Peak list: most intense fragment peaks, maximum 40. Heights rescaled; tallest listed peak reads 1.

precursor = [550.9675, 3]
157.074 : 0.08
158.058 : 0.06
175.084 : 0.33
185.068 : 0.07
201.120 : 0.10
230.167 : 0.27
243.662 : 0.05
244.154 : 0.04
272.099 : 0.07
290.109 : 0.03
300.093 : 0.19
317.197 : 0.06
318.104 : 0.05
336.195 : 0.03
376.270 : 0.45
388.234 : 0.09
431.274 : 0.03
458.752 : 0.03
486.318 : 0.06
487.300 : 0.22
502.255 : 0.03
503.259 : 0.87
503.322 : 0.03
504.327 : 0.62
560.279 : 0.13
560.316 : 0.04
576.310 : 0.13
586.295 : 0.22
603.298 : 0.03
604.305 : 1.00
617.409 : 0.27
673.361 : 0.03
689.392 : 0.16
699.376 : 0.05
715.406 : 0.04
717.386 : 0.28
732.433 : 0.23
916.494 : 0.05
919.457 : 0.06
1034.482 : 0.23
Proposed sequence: (tmt)-SADTLW(ox)DIQK(tmt)
Probability: 90%
Mods: a TMT 6/10/11-plex tag on the N-terminus, oxidation on W6 and a TMT 6/10/11-plex tag on K10 | Precursor error: -13.5 ppm | Bond coverage: 9 of 9 | Species: Mus musculus | Observed mass: 1649.881 Da
What each peak is: {"376.270": "y1", "504.327": "y2", "617.409": "y3", "732.433": "y4", "317.197": "b1", "388.234": "b2", "503.259": "b3", "604.305": "b4", "717.386": "b5", "919.457": "b6", "1034.482": "b7", "486.318": "y2-H2O", "487.300": "y2-NH3", "244.154": "y2-NH3++", "715.406": "y4-NH3", "916.494": "y5-H2O", "458.752": "y5-H2O++", "586.295": "b4-H2O", "699.376": "b5-H2O", "576.310": "a4", "689.392": "a5", "290.109": "internal W(ox)D-CO", "318.104": "internal W(ox)D", "230.167": "intact tag"}

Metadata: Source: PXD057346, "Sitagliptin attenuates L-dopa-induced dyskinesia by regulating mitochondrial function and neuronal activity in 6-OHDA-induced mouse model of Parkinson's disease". Sample species: Mus musculus. Sample conditions: run type: fraction series; material: striatum; mixed conditions: vehicle + L-dopa and sitagliptin + L-dopa; fraction: fraction 01. Protease used: trypsin. Instrument: Orbitrap Exploris 240; fragmentation: HCD.